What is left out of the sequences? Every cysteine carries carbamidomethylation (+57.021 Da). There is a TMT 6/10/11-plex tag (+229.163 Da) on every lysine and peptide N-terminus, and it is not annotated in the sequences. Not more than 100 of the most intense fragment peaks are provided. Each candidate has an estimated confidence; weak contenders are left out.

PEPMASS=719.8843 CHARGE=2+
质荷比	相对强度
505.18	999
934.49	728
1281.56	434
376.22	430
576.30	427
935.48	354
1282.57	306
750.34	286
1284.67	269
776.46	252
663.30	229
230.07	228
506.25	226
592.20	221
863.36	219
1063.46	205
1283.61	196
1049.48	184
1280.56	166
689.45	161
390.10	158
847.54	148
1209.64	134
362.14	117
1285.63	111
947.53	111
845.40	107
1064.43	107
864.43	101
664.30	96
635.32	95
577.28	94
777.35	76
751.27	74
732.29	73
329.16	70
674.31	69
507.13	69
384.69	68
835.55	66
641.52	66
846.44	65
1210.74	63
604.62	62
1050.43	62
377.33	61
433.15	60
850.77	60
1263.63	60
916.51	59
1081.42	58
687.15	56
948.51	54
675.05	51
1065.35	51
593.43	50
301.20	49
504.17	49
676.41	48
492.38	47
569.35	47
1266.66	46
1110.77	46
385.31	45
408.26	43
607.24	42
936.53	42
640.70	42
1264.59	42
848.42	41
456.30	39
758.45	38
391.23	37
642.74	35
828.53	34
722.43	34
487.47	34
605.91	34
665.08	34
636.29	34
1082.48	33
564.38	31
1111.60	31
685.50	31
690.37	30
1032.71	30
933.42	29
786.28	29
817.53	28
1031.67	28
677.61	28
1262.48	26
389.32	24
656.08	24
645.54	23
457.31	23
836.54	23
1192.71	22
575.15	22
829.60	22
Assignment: CDSASIAEK, very strong
Modifications: only the fixed ones
Chemical formula: C54[13C]8H105N13[15N]2O21S
Calculated mass: 1437.7539 Da
Error: +0.1 ppm
Explained intensity: 57%
Backbone bonds with an ion: 7 of 8
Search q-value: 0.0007
Precursor neutral mass: 1437.754 Da
Annotated peaks:
  362.14 a1
  376.22 y1
  377.33 y1 13C
  390.10 b1
  391.23 b1 13C
  505.18 b2 or y2
  576.30 y3
  577.28 y3 13C
  592.20 b3
  663.30 b4
  664.30 b4 13C
  689.45 y4
  690.37 y4 13C
  732.29 b5-H2O
  750.34 b5
  751.27 b5 13C
  758.45 y5-H2O
  776.46 y5
  777.35 y5 13C
  845.40 b6-H2O
  846.44 b6-H2O 13C
  847.54 y6
  848.42 y6 13C
  863.36 b6
  864.43 b6 13C
  934.49 y7
  935.48 y7 13C
  1049.48 y8
  1050.43 y8 13C
  1063.46 b8
  1064.43 b8 13C

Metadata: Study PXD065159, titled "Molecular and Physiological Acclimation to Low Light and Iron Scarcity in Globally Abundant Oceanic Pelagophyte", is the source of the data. Organism: Pelagomonas calceolata. Conditions of this sample: strain: CCMP1756; material: cells; medium: Aquil synthetic seawater; mixed conditions: iron replete, deplete and resupply at high and low light, day and night, plus pooled reference; fraction: 3. Proteins were subjected to digestion with trypsin. Peptides were fragmented with CID and the spectra were recorded on LTQ Orbitrap Velos. The fragment scans are low resolution (about ±0.5 m/z).